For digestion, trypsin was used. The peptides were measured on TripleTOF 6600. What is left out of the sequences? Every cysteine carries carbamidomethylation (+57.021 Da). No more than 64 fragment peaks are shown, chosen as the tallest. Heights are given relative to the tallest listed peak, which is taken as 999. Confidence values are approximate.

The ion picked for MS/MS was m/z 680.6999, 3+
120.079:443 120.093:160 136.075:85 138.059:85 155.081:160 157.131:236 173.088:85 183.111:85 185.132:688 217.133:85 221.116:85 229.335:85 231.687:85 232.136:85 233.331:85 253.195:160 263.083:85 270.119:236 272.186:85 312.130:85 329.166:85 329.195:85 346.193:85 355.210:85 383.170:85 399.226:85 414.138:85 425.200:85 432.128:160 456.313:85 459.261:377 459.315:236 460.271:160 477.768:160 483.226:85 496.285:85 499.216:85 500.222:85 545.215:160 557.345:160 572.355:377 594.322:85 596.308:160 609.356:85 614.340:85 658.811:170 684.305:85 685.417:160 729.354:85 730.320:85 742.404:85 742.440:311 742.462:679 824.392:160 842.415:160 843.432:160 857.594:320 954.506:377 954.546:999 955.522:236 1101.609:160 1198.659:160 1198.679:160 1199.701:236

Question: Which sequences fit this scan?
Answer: AILDGGSDLPFPDGLLINGR
Match confidence: secure
Close rivals: nothing close

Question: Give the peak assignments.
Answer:
232.136  y2 +GR
346.193  y3 +N
459.261  y4 +I
572.355  y5 +L
685.417  y6 +L
742.462  y7 +G
954.546  y9 +PD
477.768  y9²⁺
1101.609  y10 +F
1198.659  y11 +P
185.132  b2 +AI
729.354  b8
842.415  b9 +L
329.166  y3-NH3
596.308  b7-H2O
824.392  b9-H2O
157.131  a2
399.226  ILDG internal
496.285  PDGLL internal
609.356  PDGLLI internal
120.079  Imm-F
460.271  y4 13C
843.432  b9 13C

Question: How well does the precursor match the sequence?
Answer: The error is +4.5 ppm relative to the theoretical m/z of 680.6969.